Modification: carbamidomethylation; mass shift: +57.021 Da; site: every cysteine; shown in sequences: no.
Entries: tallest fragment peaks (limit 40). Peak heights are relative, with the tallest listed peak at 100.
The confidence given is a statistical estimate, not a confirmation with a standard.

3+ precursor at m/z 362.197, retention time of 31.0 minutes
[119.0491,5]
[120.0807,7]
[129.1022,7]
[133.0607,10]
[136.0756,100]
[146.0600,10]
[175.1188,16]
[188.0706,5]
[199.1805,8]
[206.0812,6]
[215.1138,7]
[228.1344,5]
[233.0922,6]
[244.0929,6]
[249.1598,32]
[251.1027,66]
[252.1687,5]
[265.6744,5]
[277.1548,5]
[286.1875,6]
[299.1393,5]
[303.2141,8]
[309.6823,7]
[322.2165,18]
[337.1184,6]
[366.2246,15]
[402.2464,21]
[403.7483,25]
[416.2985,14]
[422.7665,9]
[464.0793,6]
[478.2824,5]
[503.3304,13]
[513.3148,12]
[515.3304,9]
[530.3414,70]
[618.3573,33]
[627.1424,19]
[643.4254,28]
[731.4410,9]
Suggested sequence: DYYINIRK 0.99
Mods: none | Chemical formula: C50H77N13O14 | Intensity explained: 62% | Backbone bonds with an ion: 5 of 7 | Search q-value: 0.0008 | Protein's organism: Homo sapiens | Order not fixed by the main ion series: D1-Y2, R7-K8
Peak assignments: [(303.2141, "y(2) +RK"), (416.2985, "y(3) +I"), (530.3414, "y(4) +N"), (265.6744, "y(4)²⁺"), (643.4254, "y(5) +I"), (322.2165, "y(5)²⁺"), (403.7483, "y(6)²⁺ +Y"), (129.1022, "y(1)-H2O"), (286.1875, "y(2)-NH3"), (513.3148, "y(4)-NH3"), (251.1027, "a(2)"), (228.1344, "int(IN)"), (249.1598, "int(YI-CO)"), (277.1548, "int(YI)"), (136.0756, "immonium Y")]

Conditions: Taxonomy: Homo sapiens. The study examines how ferroptosis-induced reactive oxygen species oxidise and activate O-GlcNAc transferase (OGT), which O-GlcNAcylates FOXK2 to drive SLC7A11 transcription and ferroptosis resistance in hepatocellular carcinoma. Immunoprecipitated FOXK2 and gel-purified OGT were digested and analysed by LC-MS/MS to map O-GlcNAcylation and oxidation sites. Sample conditions: material: immunoprecipitated FOXK2 protein; extract: FOXK2 immunoprecipitation, S-Trap digest. Cleavage enzyme: trypsin. The measurements used Orbitrap Fusion Lumos as the mass spectrometer and HCD for fragmentation.